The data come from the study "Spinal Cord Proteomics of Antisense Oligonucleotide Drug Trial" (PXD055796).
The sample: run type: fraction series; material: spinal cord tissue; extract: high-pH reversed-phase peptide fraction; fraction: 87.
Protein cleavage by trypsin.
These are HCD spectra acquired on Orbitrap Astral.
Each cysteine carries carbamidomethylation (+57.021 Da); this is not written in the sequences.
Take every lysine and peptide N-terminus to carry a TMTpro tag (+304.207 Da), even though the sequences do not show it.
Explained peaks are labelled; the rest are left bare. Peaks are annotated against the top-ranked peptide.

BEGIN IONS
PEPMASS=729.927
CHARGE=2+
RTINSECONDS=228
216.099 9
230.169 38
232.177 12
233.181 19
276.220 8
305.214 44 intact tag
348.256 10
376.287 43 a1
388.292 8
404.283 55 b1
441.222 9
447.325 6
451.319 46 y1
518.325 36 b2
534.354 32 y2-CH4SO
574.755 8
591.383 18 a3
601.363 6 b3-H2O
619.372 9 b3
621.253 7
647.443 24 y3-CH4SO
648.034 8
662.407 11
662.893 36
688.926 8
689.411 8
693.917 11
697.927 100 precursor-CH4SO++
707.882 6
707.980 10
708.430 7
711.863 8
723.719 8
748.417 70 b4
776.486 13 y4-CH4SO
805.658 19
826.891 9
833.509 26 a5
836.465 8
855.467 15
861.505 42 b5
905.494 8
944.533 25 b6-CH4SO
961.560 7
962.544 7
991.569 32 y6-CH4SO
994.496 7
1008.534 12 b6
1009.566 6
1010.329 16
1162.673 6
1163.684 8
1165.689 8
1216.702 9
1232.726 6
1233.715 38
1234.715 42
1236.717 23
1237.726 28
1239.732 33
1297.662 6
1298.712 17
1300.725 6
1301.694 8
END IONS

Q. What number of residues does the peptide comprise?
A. 7 residues long.

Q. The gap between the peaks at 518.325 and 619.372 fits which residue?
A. The separation is 101.047, consistent with threonine (T) at residue mass 101.048.

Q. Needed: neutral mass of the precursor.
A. 1457.839 Da, which is the difference m/z − 1.00728 multiplied by 2.

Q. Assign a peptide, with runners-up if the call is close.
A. VNTELM[Oxidation]K
ID confidence: 99%
Runners-up: none found

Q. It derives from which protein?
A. Tripeptidyl-peptidase 1 (TPP1, O14773), residues 340 to 346.